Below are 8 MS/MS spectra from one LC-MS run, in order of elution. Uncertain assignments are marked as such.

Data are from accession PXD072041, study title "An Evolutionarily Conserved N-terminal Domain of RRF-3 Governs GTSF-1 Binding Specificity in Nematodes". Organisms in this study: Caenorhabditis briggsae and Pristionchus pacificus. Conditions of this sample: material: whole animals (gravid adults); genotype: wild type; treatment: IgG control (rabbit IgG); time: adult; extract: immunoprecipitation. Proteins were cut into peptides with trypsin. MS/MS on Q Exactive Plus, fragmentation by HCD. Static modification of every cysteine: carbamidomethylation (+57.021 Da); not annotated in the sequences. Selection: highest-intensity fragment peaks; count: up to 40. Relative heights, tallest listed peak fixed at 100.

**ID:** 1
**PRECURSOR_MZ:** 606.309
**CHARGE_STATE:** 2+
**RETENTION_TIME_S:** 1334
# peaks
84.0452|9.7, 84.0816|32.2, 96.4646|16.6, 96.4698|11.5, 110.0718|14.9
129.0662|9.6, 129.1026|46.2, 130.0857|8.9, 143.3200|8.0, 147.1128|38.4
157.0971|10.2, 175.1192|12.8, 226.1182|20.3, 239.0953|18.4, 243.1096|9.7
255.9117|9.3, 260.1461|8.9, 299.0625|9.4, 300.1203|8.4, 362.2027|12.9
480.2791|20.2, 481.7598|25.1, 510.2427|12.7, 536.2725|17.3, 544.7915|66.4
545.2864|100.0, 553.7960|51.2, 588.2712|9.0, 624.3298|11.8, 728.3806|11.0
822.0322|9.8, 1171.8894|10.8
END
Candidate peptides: no peptide assigned

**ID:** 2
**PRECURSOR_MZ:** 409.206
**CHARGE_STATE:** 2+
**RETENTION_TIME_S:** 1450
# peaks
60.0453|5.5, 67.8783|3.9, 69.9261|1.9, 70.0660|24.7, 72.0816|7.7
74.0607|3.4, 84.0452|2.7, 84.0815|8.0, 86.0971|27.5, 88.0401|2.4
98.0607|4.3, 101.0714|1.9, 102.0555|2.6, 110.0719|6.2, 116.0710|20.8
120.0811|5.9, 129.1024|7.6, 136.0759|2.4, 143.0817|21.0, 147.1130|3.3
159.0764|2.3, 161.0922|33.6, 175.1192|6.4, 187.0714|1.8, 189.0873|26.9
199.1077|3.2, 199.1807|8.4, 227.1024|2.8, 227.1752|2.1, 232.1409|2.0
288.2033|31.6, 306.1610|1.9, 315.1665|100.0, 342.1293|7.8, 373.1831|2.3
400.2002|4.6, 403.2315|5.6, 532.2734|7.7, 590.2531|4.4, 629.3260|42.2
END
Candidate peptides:
  STPEDIR (confidence 0.90)
Theoretical neutral mass: 816.3977 Da | Protein's organism: Pristionchus pacificus
What each peak is: 315.1665 -> y5^2, 629.3260 -> y5, 161.0922 -> a2, 288.2033 -> y2, 86.0971 -> imm L/I, 189.0873 -> b2, 70.0660 -> imm P, 342.1293 -> PED internal, 532.2734 -> y4, 175.1192 -> y1, 403.2315 -> y3, 60.0453 -> a1, 400.2002 -> parent-H2O^2, 74.0607 -> imm T, 199.1077 -> TP internal, 227.1024 -> PE internal, 84.0452 -> imm E-H2O, 102.0555 -> imm E, 88.0401 -> imm D, 306.1610 -> y5-H2O^2

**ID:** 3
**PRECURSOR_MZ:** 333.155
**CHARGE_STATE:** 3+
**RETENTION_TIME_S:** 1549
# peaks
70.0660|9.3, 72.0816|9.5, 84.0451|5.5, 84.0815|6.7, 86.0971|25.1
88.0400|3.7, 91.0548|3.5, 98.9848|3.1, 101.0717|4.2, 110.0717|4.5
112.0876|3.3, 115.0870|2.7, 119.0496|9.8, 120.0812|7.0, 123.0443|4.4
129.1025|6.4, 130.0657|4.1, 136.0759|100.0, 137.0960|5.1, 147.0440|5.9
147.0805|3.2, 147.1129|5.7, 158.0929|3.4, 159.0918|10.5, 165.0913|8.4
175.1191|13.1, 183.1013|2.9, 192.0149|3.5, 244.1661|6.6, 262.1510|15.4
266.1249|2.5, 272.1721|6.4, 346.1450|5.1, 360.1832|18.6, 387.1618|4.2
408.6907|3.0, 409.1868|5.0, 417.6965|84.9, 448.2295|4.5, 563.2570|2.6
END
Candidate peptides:
  YDRDWSR (confidence 0.99)
Theoretical neutral mass: 996.4413 Da | Protein's organism: Pristionchus pacificus
What each peak is: 136.0759 -> imm Y, 417.6965 -> y6^2, 360.1832 -> y5^2, 262.1510 -> y2, 175.1191 -> y1, 159.0918 -> imm W, 409.1868 -> y6-NH3^2, 448.2295 -> y3, 387.1618 -> DRD internal, 88.0400 -> imm D, 158.0929 -> y1-NH3, 112.0876 -> imm R-NH3, 408.6907 -> y6-H2O^2, 563.2570 -> y4

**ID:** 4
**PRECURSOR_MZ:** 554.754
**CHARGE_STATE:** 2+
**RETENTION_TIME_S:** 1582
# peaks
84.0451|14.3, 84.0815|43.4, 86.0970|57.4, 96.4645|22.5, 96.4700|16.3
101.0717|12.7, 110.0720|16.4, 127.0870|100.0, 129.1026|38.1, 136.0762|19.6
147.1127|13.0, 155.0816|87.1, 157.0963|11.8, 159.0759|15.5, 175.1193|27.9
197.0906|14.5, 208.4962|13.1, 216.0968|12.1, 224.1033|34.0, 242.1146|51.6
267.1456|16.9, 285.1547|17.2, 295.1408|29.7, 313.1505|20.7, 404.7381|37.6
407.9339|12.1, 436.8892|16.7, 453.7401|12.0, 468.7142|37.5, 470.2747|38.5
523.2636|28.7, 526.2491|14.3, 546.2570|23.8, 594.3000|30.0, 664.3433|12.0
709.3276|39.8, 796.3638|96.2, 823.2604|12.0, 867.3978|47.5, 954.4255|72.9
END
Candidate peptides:
  GPSASDAGQYR (confidence 0.99)
Theoretical neutral mass: 1107.4945 Da | Protein's organism: Pristionchus pacificus
What each peak is: 127.0870 -> a2, 796.3638 -> y7, 155.0816 -> b2, 954.4255 -> y9, 242.1146 -> b3, 867.3978 -> y8, 709.3276 -> y6, 468.7142 -> y9-H2O^2, 224.1033 -> b3-H2O, 594.3000 -> y5, 295.1408 -> b4-H2O, 523.2636 -> y4, 175.1193 -> y1, 313.1505 -> b4, 136.0762 -> imm Y, 285.1547 -> a4, 159.0759 -> SA internal, 84.0451 -> imm Q-NH3, 526.2491 -> y10^2, 101.0717 -> imm Q

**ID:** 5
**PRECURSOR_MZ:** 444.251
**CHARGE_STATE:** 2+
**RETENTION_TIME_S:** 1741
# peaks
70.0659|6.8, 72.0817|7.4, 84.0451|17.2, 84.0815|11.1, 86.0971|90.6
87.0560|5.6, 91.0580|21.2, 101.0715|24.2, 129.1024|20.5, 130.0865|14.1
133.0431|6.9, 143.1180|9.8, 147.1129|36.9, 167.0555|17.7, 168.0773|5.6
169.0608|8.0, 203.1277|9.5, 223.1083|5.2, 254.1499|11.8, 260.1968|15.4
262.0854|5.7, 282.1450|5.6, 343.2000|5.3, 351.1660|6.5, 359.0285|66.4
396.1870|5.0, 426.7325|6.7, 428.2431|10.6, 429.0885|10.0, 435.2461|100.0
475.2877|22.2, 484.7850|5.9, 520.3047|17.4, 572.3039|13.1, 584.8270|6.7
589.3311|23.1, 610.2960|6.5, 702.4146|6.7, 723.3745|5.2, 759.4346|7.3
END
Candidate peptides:
  QGLNSQLK (confidence 0.99)
Theoretical neutral mass: 886.4872 Da | Protein's organism: Pristionchus pacificus
What each peak is: 435.2461 -> parent-H2O^2, 86.0971 -> imm L/I, 147.1129 -> y1, 101.0715 -> a1, 589.3311 -> y5, 475.2877 -> y4, 129.1024 -> y1-H2O, 84.0451 -> imm Q-NH3, 260.1968 -> y2, 130.0865 -> y1-NH3, 572.3039 -> y5-NH3, 84.0815 -> imm K-NH3, 169.0608 -> b2-NH3, 759.4346 -> y7, 702.4146 -> y6, 610.2960 -> b6-H2O, 282.1450 -> b3-NH3, 168.0773 -> b2-H2O, 87.0560 -> imm N, 343.2000 -> y6-NH3^2, 723.3745 -> b7-H2O, 396.1870 -> b4-NH3

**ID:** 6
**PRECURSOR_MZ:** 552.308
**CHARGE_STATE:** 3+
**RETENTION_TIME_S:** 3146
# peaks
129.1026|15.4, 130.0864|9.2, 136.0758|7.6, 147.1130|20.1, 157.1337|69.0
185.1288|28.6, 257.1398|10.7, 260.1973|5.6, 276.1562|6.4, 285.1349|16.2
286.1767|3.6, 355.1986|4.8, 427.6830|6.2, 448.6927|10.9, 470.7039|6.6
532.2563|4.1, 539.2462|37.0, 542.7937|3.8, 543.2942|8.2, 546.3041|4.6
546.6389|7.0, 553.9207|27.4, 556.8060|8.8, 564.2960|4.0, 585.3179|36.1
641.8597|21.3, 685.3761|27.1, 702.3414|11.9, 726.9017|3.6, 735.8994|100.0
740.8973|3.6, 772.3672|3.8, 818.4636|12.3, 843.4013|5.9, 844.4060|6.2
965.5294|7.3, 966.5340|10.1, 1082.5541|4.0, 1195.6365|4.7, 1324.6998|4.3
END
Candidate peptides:
  AITSLGPRPSGSAALEK (confidence 0.98)
Theoretical neutral mass: 1653.9050 Da | Protein's organism: Pristionchus pacificus
What each peak is: 735.8994 -> y15^2, 157.1337 -> a2, 585.3179 -> y12^2, 185.1288 -> b2, 685.3761 -> y14^2, 641.8597 -> y13^2, 147.1130 -> y1, 129.1026 -> y1-H2O, 130.0864 -> y1-NH3, 556.8060 -> y11^2, 546.6389 -> parent-NH3^3, 276.1562 -> y2, 355.1986 -> b4-H2O, 1195.6365 -> b13, 546.3041 -> parent-H2O^3, 726.9017 -> y15-H2O^2, 286.1767 -> b3

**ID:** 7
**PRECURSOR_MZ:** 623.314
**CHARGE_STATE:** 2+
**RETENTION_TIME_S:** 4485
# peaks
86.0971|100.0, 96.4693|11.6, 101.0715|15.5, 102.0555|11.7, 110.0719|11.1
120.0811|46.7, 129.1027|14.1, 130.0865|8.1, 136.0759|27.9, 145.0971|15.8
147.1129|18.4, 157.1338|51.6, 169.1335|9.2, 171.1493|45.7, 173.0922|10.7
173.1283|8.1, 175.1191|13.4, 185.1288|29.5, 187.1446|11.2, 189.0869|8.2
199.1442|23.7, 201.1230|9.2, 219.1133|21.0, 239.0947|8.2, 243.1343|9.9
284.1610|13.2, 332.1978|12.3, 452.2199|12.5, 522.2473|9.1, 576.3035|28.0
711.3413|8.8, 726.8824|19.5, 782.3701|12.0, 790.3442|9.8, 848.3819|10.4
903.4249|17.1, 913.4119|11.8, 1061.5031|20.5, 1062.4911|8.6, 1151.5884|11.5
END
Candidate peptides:
  ALGTLM[Oxidation]GFYEK (confidence 0.70)
What each peak is: 86.0971 -> imm L/I, 157.1338 -> a2, 120.0811 -> imm F, 185.1288 -> b2, 136.0759 -> imm Y, 1061.5031 -> y9, 147.1129 -> y1, 903.4249 -> y7, 129.1027 -> y1-H2O, 452.2199 -> y7^2, 102.0555 -> imm E, 790.3442 -> y6, 522.2473 -> y9-H2O^2, 130.0865 -> y1-NH3

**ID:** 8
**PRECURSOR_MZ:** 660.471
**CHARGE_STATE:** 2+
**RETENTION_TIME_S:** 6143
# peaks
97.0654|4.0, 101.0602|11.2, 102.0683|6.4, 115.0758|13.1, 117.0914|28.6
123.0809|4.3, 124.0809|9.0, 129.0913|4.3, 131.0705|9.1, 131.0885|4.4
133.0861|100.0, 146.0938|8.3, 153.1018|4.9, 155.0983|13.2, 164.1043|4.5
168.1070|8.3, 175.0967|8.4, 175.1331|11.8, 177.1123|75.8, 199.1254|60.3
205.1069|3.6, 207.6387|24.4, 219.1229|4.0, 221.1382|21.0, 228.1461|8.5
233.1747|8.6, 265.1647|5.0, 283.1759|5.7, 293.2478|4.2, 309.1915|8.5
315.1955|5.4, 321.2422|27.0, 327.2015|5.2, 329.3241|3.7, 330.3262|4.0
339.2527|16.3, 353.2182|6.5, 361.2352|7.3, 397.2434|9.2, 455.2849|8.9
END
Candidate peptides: unidentified